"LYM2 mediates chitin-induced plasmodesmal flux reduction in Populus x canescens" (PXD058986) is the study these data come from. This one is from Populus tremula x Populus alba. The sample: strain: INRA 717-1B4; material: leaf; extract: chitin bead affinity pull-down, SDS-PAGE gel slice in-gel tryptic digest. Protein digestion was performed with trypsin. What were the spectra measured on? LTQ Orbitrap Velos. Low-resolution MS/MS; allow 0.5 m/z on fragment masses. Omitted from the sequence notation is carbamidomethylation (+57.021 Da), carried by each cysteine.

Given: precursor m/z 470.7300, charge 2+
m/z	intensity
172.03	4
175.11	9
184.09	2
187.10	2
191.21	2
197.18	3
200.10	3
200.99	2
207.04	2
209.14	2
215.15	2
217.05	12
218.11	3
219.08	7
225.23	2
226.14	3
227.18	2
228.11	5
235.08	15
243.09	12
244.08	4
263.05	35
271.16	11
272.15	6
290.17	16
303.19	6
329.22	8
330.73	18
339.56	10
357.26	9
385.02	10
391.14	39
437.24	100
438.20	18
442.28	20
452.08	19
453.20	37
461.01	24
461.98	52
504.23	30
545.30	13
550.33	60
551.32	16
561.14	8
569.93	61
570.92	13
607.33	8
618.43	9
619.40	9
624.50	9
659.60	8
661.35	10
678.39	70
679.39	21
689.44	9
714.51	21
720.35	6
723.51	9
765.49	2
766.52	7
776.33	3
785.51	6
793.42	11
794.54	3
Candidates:
1. FDQIFDR	almost certain
Modified residues: none
Calculated monoisotopic mass: 939.4450 Da
Intensity explained: 53%
Bond coverage: 6 of 6
Precursor neutral mass: 939.445 Da
Order not shown by the fragments: none
Matched peaks:
172.03	4	unknown
175.11	9	y1
184.09	2	unknown
187.10	2	unknown
191.21	2	unknown
197.18	3	unknown
200.10	3	unknown
200.99	2	unknown
207.04	2	unknown
209.14	2	unknown
215.15	2	unknown
217.05	12	unknown
218.11	3	unknown
219.08	7	unknown
225.23	2	unknown
226.14	3	unknown
227.18	2	unknown
228.11	5	unknown
235.08	15	a2
243.09	12	unknown
244.08	4	unknown
263.05	35	b2
271.16	11	unknown
272.15	6	unknown
290.17	16	y2
303.19	6	unknown
329.22	8	unknown
330.73	18	unknown
339.56	10	unknown
357.26	9	unknown
385.02	10	unknown
391.14	39	b3
437.24	100	y3
438.20	18	y3 13C
442.28	20	unknown
452.08	19	unknown
453.20	37	unknown
461.01	24	unknown
461.98	52	p-H2O++
504.23	30	b4
545.30	13	unknown
550.33	60	y4
551.32	16	y4 13C
561.14	8	unknown
569.93	61	unknown
570.92	13	unknown
607.33	8	unknown
618.43	9	unknown
619.40	9	unknown
624.50	9	unknown
659.60	8	unknown
661.35	10	y5-NH3
678.39	70	y5
679.39	21	y5 13C
689.44	9	unknown
714.51	21	unknown
720.35	6	unknown
723.51	9	unknown
765.49	2	unknown
766.52	7	unknown
776.33	3	y6-NH3
785.51	6	unknown
793.42	11	y6
794.54	3	y6 13C